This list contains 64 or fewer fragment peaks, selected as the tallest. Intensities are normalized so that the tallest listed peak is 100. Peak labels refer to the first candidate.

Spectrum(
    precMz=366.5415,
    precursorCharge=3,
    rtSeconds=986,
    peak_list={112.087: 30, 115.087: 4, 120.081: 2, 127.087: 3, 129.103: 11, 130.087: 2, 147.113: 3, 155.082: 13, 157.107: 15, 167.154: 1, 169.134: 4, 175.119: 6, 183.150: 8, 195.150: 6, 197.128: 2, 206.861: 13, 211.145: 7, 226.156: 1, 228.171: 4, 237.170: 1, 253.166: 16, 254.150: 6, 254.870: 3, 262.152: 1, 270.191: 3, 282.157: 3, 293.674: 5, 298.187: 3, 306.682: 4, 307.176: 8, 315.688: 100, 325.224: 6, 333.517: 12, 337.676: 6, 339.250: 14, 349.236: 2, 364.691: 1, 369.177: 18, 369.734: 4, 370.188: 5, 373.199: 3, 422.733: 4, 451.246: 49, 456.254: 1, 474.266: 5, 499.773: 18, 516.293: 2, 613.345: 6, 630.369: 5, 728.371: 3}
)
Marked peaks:
ion	m/z
y1	175.119
y5	630.369
y5(2+)	315.688
y6(2+)	373.199
y7(2+)	422.733
y8(2+)	451.246
y9(2+)	499.773
y9(3+)	333.517
b2	197.128
b3	254.150
y1-H2O	157.107
y4-NH3	516.293
y5-NH3	613.345
y5-H2O(2+)	306.682
y5-NH3(2+)	307.176
y6-NH3	728.371
y6-NH3(2+)	364.691
a2	169.134
a3	226.156
PG-CO internal	127.087
PG internal	155.082
PGVD internal	369.177
PTRT internal	456.254
immonium R-NH3	112.087
Peptide: VPGVDPTRTR
Chance of being right: 0.99
Formula: C46H80N16O15 | Calculated monoisotopic mass: 1096.5989 Da | Cleavages seen: 6 of 9 | Protein's organism: Pyrococcus furiosus

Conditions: Species: Pyrococcus furiosus. The protein sample was treated with trypsin for digestion. These spectra were measured on Q Exactive HF.